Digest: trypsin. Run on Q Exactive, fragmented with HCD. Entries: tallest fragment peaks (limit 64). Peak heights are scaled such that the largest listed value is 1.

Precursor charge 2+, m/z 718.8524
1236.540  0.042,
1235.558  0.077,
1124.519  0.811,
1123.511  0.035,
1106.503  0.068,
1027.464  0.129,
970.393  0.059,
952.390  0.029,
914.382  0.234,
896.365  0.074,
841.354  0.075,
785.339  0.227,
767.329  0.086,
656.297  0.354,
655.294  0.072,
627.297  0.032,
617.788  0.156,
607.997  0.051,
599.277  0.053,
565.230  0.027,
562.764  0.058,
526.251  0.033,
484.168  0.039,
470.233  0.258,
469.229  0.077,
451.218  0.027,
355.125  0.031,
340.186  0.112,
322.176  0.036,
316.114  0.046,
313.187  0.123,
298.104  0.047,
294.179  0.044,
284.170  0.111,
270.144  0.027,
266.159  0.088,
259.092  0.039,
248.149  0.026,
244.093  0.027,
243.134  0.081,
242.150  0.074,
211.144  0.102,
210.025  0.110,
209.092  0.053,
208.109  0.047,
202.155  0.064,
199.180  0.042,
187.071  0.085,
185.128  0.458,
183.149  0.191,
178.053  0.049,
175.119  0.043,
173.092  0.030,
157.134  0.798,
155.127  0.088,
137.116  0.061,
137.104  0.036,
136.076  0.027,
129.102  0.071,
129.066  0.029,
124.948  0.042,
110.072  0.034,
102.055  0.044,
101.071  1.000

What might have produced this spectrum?
ALQPLEEGEGEEK[Label:13C(6)15N(2)] (confident)

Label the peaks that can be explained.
{"101.07": "immonium Q", "1124.52": "y10", "157.13": "a2", "185.13": "b2", "656.30": "y6", "470.23": "y4", "914.38": "y8", "785.34": "y7", "183.15": "PL-CO internal", "617.79": "y11-H2O(2+)", "1027.46": "y9", "313.19": "b3", "340.19": "PLE internal", "284.17": "y2", "211.14": "PL internal", "266.16": "y2-H2O", "155.13": "y1", "767.33": "y7-H2O", "187.07": "EG internal", "243.13": "LE internal", "1235.56": "y11-NH3", "469.23": "PLEE internal", "896.37": "y8-H2O", "242.15": "LQ internal", "655.29": "PLEEGE internal", "1106.50": "y10-H2O", "137.12": "y1-H2O", "562.76": "y10(2+)", "599.28": "y5", "298.10": "EEG-H2O internal", "316.11": "EEG internal", "102.06": "immonium E", "259.09": "EE internal", "322.18": "PLE-H2O internal", "526.25": "PLEEG internal", "244.09": "GEG internal"}